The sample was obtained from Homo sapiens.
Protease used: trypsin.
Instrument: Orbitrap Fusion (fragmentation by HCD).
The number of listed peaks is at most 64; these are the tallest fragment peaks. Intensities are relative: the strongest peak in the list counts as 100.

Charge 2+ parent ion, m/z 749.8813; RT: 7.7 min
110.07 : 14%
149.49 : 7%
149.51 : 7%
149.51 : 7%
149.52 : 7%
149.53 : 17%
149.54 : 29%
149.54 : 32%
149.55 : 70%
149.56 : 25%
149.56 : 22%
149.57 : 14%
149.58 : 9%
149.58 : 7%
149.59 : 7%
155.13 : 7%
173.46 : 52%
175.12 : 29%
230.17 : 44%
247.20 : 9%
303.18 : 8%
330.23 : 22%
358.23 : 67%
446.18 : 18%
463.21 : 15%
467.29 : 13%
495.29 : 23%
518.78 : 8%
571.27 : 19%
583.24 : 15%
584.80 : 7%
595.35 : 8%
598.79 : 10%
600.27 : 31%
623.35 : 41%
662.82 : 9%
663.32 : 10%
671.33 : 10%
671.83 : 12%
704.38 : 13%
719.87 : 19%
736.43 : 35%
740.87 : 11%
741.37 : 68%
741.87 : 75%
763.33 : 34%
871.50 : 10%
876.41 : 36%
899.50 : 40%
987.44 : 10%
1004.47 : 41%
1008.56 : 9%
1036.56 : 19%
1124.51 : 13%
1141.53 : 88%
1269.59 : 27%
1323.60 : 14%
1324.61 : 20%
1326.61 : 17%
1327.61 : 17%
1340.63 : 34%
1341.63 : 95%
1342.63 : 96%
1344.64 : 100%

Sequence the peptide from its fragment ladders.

The precursor ion (m/z 749.8813, charge 2+) has a neutral mass of 1497.748 Da.

y ladder (C-terminus first), start = water + proton (19.018):
y1 175.12: +156.10 = R
y2 303.18: +128.06 = Q
y3 463.21: +160.03 = C(+57.02)
y4 600.27: +137.06 = H
y5 763.33: +163.06 = Y
y6 876.41: +113.08 = L/I
y7 1004.47: +128.06 = Q
y8 1141.53: +137.06 = H
From the last y ion to the intact peptide (MH+): 357.23 = Q with the terminal +229.16

From a start of one proton (1.007), the b ions read from the N-terminal end:
b1 358.23: +357.22 = Q with the terminal +229.16
b2 495.29: +137.06 = H
b3 623.35: +128.06 = Q
b4 736.43: +113.08 = L/I
b5 899.50: +163.07 = Y
b6 1036.56: +137.06 = H
What remains between the final b ion and the whole peptide (MH+, less water)? 444.18 = a gap, left open

The matched peptide is (tmt)-QHQLYHC(cam)QR, calculated mass 1497.746 Da. The steps do not tell L from I, so the letters chosen there are not shown by the ladders.

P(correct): 99%
Fragment ions: imm H = 110.07 | y1 = 175.12 | tag ion = 230.17 | y2 = 303.18 | a1 = 330.23 | b1 = 358.23 | y3-NH3 = 446.18 | y3 = 463.21 | a2 = 467.29 | b2 = 495.29 | b6(2+) = 518.78 | y8(2+) = 571.27 | y4-NH3 = 583.24 | a3 = 595.35 | b7(2+) = 598.79 | y4 = 600.27 | b3 = 623.35 | b8(2+) = 662.82 | b8(2+) isotope = 663.32 | b4 = 736.43 | p-H2O(2+) = 740.87 | p-NH3(2+) = 741.37 | p-NH3(2+) isotope = 741.87 | y5 = 763.33 | a5 = 871.50 | y6 = 876.41 | b5 = 899.50 | y7-NH3 = 987.44 | y7 = 1004.47 | a6 = 1008.56 | b6 = 1036.56 | y8-NH3 = 1124.51 | y8 = 1141.53